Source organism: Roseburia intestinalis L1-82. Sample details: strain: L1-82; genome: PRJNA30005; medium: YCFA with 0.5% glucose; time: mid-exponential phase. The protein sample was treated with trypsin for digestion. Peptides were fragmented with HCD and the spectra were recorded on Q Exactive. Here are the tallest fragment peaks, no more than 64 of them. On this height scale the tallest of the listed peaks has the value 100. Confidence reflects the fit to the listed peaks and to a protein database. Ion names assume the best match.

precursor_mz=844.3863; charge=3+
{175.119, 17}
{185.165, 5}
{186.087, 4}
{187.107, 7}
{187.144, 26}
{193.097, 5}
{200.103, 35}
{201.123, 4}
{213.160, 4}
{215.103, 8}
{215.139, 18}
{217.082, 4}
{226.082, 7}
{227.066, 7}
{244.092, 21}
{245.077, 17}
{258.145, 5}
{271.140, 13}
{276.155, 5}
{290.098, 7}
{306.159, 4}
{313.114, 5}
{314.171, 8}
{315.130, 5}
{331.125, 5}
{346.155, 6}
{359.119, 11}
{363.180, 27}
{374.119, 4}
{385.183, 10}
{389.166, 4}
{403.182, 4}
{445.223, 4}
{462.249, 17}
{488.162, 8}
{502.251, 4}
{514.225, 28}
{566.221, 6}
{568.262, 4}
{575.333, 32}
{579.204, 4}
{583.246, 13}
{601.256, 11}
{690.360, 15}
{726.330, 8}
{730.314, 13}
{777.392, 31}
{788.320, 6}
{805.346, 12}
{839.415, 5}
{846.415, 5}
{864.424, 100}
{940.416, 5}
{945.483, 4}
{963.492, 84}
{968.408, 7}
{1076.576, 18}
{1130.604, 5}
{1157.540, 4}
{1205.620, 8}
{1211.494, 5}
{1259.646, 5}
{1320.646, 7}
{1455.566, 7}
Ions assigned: {"175.119": "y1", "306.159": "y2", "363.180": "y3", "462.249": "y4", "575.333": "y5", "690.360": "y6", "777.392": "y7", "864.424": "y8", "963.492": "y9", "1076.576": "y10", "1205.620": "y11", "1320.646": "y12", "200.103": "b2", "271.140": "b3", "385.183": "b4", "514.225": "b5", "601.256": "b6", "805.346": "b8", "968.408": "b9", "1211.494": "b11", "1455.566": "b13", "346.155": "y3-NH3", "445.223": "y4-NH3", "846.415": "y8-H2O", "945.483": "y9-H2O", "583.246": "b6-H2O", "730.314": "b7-H2O", "788.320": "b8-NH3", "940.416": "a9", "185.165": "int(IV-CO)", "186.087": "int(AN)", "187.107": "int(VS)", "213.160": "int(IV)", "217.082": "int(ES)", "226.082": "int(NE-H2O)", "227.066": "int(ED-H2O)", "244.092": "int(NE)", "245.077": "int(ED)", "290.098": "int(SSD)", "313.114": "int(NES-H2O)", "315.130": "int(ANE)", "331.125": "int(NES)", "359.119": "int(NED)", "374.119": "int(EDE)", "389.166": "int(VSSD)", "403.182": "int(SSDI)", "488.162": "int(NEDE)"}
Interpretation: (+57.02)-AAANESFGYNEDEIVSSDIVGMR (75%); else something unlisted (25%)
Measured neutral mass: 2530.137 Da